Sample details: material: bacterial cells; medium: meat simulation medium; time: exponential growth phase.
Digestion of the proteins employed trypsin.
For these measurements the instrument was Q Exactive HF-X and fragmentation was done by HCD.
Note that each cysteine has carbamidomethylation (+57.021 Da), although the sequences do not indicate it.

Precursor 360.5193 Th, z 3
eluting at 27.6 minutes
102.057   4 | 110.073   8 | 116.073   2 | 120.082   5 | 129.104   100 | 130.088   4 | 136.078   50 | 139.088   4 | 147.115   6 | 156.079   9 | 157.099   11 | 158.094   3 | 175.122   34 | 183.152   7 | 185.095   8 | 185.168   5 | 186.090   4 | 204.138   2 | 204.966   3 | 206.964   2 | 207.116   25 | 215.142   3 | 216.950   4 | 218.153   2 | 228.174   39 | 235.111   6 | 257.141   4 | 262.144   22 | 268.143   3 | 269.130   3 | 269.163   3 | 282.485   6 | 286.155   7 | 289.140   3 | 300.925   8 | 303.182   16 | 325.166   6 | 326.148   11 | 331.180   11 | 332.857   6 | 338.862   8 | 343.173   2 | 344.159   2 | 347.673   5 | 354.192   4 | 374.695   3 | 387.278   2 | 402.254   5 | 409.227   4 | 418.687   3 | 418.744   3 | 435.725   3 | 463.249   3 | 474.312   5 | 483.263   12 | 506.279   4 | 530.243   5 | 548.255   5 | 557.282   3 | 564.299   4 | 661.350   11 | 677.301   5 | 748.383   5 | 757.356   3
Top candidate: YAPSPTGHLH 95%
Theoretical neutral mass: 1078.5196 Da; Share of listed intensity explained: 27%; Precursor neutral mass: 1078.536 Da; Termini: one end was not made by the enzyme; Order taken from the database: Y1-A2, G7-H8
Explained peaks:
102.057   4 none | 110.073   8 immonium H | 116.073   2 none | 120.082   5 none | 129.104   100 none | 130.088   4 none | 136.078   50 immonium Y | 139.088   4 none | 147.115   6 none | 156.079   9 y1 | 157.099   11 none | 158.094   3 none | 175.122   34 none | 183.152   7 none | 185.095   8 none | 185.168   5 none | 186.090   4 none | 204.138   2 none | 204.966   3 none | 206.964   2 none | 207.116   25 a2 | 215.142   3 none | 216.950   4 none | 218.153   2 none | 228.174   39 none | 235.111   6 b2 | 257.141   4 none | 262.144   22 none | 268.143   3 none | 269.130   3 none | 269.163   3 y2 | 282.485   6 y8+++ | 286.155   7 none | 289.140   3 none | 300.925   8 none | 303.182   16 none | 325.166   6 none | 326.148   11 none | 331.180   11 y6++ | 332.857   6 none | 338.862   8 none | 343.173   2 none | 344.159   2 none | 347.673   5 none | 354.192   4 none | 374.695   3 y7++ | 387.278   2 none | 402.254   5 none | 409.227   4 int(TGHL) | 418.687   3 none | 418.744   3 none | 435.725   3 none | 463.249   3 y4 | 474.312   5 none | 483.263   12 none | 506.279   4 int(PTGHL) | 530.243   5 none | 548.255   5 none | 557.282   3 none | 564.299   4 y5 | 661.350   11 y6 | 677.301   5 none | 748.383   5 y7 | 757.356   3 none